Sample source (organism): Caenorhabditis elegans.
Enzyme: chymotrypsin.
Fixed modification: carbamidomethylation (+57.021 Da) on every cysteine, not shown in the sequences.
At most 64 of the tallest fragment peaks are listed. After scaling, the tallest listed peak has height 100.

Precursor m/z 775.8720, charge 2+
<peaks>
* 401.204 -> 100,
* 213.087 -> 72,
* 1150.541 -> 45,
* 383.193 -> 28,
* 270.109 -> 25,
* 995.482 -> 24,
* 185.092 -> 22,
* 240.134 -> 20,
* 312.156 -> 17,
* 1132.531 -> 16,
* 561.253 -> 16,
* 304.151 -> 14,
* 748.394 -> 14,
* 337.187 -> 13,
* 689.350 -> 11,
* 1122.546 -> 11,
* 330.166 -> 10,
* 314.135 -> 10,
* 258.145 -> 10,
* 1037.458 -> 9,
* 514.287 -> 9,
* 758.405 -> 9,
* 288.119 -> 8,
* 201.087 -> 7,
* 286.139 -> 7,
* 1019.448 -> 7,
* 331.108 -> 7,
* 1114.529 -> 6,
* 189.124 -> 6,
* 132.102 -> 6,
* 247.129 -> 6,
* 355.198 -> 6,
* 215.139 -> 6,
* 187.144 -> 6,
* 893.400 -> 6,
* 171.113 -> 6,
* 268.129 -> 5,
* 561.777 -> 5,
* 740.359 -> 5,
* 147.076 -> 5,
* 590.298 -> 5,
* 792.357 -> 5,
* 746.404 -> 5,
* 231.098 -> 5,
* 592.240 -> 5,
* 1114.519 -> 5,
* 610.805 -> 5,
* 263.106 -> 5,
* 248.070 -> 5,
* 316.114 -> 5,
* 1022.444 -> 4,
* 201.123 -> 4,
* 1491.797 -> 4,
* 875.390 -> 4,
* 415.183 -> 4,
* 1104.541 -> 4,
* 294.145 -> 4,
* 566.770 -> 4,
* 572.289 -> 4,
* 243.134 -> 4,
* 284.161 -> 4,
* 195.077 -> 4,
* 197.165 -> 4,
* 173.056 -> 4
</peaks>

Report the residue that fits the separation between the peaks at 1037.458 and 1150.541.
Observed 113.083, residue mass 113.084, matched to leucine or isoleucine (L/I).

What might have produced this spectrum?
KETSDKCSTLPDGL - 99%

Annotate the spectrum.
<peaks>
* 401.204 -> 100 y4,
* 213.087 -> 72 internal-PD,
* 1150.541 -> 45 b10,
* 383.193 -> 28 y4-H2O,
* 270.109 -> 25 internal-PDG,
* 995.482 -> 24 unknown,
* 185.092 -> 22 internal-PD-CO,
* 240.134 -> 20 b2-H2O,
* 312.156 -> 17 unknown,
* 1132.531 -> 16 b10-H2O,
* 561.253 -> 16 b5,
* 304.151 -> 14 y3,
* 748.394 -> 14 unknown,
* 337.187 -> 13 unknown,
* 689.350 -> 11 b6,
* 1122.546 -> 11 a10,
* 330.166 -> 10 unknown,
* 314.135 -> 10 unknown,
* 258.145 -> 10 b2,
* 1037.458 -> 9 b9,
* 514.287 -> 9 y5,
* 758.405 -> 9 unknown,
* 288.119 -> 8 unknown,
* 201.087 -> 7 unknown,
* 286.139 -> 7 y3-H2O,
* 1019.448 -> 7 b9-H2O,
* 331.108 -> 7 unknown,
* 1114.529 -> 6 unknown,
* 189.124 -> 6 y2,
* 132.102 -> 6 y1,
* 247.129 -> 6 unknown,
* 355.198 -> 6 unknown,
* 215.139 -> 6 internal-TL,
* 187.144 -> 6 internal-TL-CO,
* 893.400 -> 6 unknown,
* 171.113 -> 6 y2-H2O,
* 268.129 -> 5 unknown,
* 561.777 -> 5 unknown,
* 740.359 -> 5 unknown,
* 147.076 -> 5 unknown,
* 590.298 -> 5 unknown,
* 792.357 -> 5 unknown,
* 746.404 -> 5 unknown,
* 231.098 -> 5 internal-ET,
* 592.240 -> 5 unknown,
* 1114.519 -> 5 unknown,
* 610.805 -> 5 unknown,
* 263.106 -> 5 unknown,
* 248.070 -> 5 internal-CS,
* 316.114 -> 5 unknown,
* 1022.444 -> 4 unknown,
* 201.123 -> 4 unknown,
* 1491.797 -> 4 unknown,
* 875.390 -> 4 unknown,
* 415.183 -> 4 unknown,
* 1104.541 -> 4 unknown,
* 294.145 -> 4 unknown,
* 566.770 -> 4 b10-H2O^2,
* 572.289 -> 4 unknown,
* 243.134 -> 4 unknown,
* 284.161 -> 4 unknown,
* 195.077 -> 4 unknown,
* 197.165 -> 4 unknown,
* 173.056 -> 4 internal-DG
</peaks>

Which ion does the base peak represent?
The identity of the m/z 401.204 peak is y4: the last 4 residues (PDGL), charge 1+.

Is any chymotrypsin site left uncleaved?
No site was missed.